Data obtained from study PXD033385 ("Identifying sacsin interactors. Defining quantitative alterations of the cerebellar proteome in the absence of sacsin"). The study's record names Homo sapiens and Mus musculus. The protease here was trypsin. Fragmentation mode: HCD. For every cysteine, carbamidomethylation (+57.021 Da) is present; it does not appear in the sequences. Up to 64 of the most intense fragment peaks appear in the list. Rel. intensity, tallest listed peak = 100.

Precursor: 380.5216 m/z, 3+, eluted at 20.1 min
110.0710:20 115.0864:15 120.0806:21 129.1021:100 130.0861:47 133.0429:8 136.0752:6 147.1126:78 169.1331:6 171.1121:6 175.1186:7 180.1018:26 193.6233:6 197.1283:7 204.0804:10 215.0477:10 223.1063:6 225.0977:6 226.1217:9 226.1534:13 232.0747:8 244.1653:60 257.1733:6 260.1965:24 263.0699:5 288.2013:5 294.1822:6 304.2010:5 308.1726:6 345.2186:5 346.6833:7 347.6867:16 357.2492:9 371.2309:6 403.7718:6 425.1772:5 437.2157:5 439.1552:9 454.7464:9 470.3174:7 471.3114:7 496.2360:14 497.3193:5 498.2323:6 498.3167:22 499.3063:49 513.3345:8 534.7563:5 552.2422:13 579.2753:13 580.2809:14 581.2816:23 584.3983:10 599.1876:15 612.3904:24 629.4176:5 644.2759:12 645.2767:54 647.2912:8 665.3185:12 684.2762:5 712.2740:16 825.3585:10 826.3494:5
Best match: ACDEGHIIPK
Assignment confidence: 99%
Explained intensity: 41%; Cleavages seen: 6 of 9; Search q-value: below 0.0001; Protein's organism: Mus musculus
Peak labels: {"y1 +K": 147.1126, "y2 +P": 244.1653, "y3 +I": 357.2492, "y5²⁺ +HI": 304.2010, "y8²⁺ +DEG": 454.7464, "y9²⁺ +C": 534.7563, "b2 +AC": 232.0747, "y1-H2O": 129.1021, "y1-NH3": 130.0861, "y2-H2O": 226.1534, "a2": 204.0804, "internal GHI": 308.1726, "internal EGHI": 437.2157, "internal DEGH": 439.1552, "Imm-H": 110.0710, "Imm-C(cam)": 133.0429}